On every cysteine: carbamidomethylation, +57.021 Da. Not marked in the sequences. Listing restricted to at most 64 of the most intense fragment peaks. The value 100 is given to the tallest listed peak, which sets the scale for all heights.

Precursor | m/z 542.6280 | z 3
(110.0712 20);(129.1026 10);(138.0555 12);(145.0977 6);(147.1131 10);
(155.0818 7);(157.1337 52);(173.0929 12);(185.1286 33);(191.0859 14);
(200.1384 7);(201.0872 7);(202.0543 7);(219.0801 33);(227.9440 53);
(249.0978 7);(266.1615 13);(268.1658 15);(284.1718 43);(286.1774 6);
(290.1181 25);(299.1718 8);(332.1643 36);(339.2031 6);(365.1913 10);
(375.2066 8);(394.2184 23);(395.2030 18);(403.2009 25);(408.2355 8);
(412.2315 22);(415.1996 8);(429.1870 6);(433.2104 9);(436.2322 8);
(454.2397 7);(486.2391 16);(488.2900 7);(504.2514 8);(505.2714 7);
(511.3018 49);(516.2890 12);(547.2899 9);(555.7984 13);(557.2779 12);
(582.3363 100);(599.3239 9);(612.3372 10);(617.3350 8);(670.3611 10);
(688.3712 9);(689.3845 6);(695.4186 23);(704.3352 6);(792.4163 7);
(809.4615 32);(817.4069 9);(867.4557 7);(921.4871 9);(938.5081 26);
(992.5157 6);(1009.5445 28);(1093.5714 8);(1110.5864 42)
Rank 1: LAM(ox)ALTAENLAVQHK
Reliability: firm, 99%
Formula: C70H120N20O22S
Monoisotopic mass: 1624.8607 Da
Mass error: +0.9 ppm
Intensity explained: 84%
Precursor neutral mass: 1624.862 Da
Order taken from the database: L1-A2
Marked peaks: 110.0712: immonium H | 129.1026: y(1)-H2O | 145.0977: int. TA-CO | 147.1131: y(1) | 155.0818: int. TA-H2O | 157.1337: a(2) | 173.0929: int. TA | 185.1286: b(2) | 191.0859: int. AM(ox)-CO | 201.0872: int. AE | 219.0801: int. AM(ox) | 266.1615: y(2)-H2O | 268.1658: b(3)-CH4SO | 284.1718: y(2) | 286.1774: int. ALT | 290.1181: int. AM(ox)A | 299.1718: int. NLA | 332.1643: b(3) | 339.2031: b(4)-CH4SO | 365.1913: int. VQH | 375.2066: a(4) | 394.2184: y(3)-H2O | 395.2030: y(3)-NH3 | 403.2009: b(4) | 412.2315: y(3) | 433.2104: int. M(ox)ALT | 436.2322: int. AVQH | 488.2900: a(5) | 505.2714: y(9)^2 | 511.3018: y(4) | 516.2890: b(5) | 547.2899: y(10)-NH3^2 | 555.7984: y(10)^2 | 582.3363: y(5) | 599.3239: b(6)-H2O | 612.3372: y(11)^2 | 617.3350: b(6) | 670.3611: b(7)-H2O | 688.3712: b(7) | 695.4186: y(6) | 809.4615: y(7) | 817.4069: b(8) | 867.4557: b(9)-CH4SO | 921.4871: y(8)-NH3 | 938.5081: y(8) | 992.5157: y(9)-NH3 | 1009.5445: y(9) | 1093.5714: y(10)-NH3 | 1110.5864: y(10)

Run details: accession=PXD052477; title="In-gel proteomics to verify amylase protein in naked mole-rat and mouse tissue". Species listed for the study: Mus musculus and Heterocephalus glaber. Sample details: extract: in-gel tryptic digest. The digest was prepared with trypsin. Spectra were recorded on Orbitrap Exploris 480 using HCD fragmentation.